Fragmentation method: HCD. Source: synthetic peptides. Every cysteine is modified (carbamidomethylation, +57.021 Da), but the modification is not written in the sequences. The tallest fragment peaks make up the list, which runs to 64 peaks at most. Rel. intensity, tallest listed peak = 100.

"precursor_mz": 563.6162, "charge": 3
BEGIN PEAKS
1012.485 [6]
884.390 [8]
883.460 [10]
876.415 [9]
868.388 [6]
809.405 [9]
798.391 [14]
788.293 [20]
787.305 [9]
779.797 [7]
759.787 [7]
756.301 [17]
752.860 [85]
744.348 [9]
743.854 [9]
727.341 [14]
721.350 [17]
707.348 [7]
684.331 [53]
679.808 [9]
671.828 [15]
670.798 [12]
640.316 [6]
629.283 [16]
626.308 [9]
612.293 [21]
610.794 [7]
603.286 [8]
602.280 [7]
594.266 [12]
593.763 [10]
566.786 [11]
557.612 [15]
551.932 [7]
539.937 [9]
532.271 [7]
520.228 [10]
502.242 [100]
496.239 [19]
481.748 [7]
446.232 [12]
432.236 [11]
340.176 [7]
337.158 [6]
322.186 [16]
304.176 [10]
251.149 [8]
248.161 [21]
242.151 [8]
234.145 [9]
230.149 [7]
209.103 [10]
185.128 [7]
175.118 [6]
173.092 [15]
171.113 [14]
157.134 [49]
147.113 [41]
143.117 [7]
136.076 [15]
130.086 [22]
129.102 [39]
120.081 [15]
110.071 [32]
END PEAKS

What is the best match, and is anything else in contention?
AIHFREHATCFATK (confidence 99%)

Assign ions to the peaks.
502.242: y12+++
752.860: y12++
684.331: y11++
157.134: a2+
147.113: y1+
129.102: y1-H2O+
110.071: H immonium
130.086: y1-NH3+
612.293: b10++
248.161: y2+
721.350: b12++
322.186: b3+
120.081: F immonium
173.092: internal-AT
557.612: p-H2O+++
798.391: y7+
727.341: y6+
446.232: b7++
304.176: b3-H2O+
209.103: internal-HA
744.348: y12-NH3++
809.405: y13++
539.937: y13+++
743.854: y12-H2O++
626.308: y5+
603.286: b10-H2O++
251.149: internal-IH
532.271: b9++
185.128: b2+
481.748: b8++
602.280: y10-NH3++
230.149: y2-H2O+
610.794: y10++